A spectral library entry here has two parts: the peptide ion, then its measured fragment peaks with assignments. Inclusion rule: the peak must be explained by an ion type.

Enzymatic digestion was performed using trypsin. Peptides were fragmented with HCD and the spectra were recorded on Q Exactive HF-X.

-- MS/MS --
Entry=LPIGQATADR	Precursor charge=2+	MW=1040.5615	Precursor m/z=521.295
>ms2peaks
175.1214 : 247 (y1+); 183.1516 : 700 (a2+); 211.1468 : 541 (b2+); 268.1690 : 262 (PIG internal); 462.2374 : 192 (y4+); 464.7519 : 785 (y9++)
533.2744 : 235 (y5+); 661.3345 : 90 (y6+); 718.3571 : 999 (y7+); 831.4429 : 460 (y8+); 928.4977 : 173 (y9+)
P(correct): 99%